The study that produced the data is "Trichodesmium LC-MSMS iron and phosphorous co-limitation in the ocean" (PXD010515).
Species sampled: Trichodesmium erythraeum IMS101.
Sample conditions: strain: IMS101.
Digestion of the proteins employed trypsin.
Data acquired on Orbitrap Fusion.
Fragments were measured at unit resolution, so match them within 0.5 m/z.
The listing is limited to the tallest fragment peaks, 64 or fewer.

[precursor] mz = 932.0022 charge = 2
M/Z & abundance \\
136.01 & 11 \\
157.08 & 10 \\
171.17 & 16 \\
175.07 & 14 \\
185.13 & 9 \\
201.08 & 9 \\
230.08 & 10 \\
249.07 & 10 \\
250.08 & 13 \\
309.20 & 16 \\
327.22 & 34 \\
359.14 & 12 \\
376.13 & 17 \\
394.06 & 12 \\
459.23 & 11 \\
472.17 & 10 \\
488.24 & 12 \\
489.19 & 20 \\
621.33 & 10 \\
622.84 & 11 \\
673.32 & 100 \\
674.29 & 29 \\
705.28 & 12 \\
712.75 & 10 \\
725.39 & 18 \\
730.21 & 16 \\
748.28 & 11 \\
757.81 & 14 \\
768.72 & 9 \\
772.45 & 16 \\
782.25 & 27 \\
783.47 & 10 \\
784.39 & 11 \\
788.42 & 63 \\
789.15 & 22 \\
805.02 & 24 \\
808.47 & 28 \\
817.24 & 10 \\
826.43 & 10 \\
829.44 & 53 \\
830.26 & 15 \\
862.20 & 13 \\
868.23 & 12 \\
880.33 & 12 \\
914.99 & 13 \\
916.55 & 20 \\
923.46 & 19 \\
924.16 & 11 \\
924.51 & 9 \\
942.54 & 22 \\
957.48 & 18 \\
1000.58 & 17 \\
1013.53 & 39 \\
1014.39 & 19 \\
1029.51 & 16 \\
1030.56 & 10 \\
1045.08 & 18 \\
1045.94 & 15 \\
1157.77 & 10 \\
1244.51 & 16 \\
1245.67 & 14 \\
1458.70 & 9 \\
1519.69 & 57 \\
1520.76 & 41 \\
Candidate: QTFLESQLKN(deam)GQITVR (prob. 0.90)
Mods: deamidation on N10
Mass error: +0.0 ppm
Bonds covered: 10 of 15
From protein: Phycobilisome linker polypeptide (Tery_3909, Q10XT2)
Position in protein: 65-80
Species: Trichodesmium erythraeum
Residues whose order the peaks leave open: F3-E5, G11-Q12, I13-V15
Assignments: 157.08 y1-18; 175.07 y1; 230.08 b2; 359.14 b3-18; 472.17 b4-18; 488.24 y4; 622.84 y11(2+); 673.32 y6; 674.29 y6 iso1; 788.42 y7; 817.24 b7-17 or y14(2+); 868.23 y15(2+); 916.55 y8; 1029.51 y9; 1030.56 y9 iso1; 1157.77 y10; 1244.51 y11; 1245.67 y11 iso1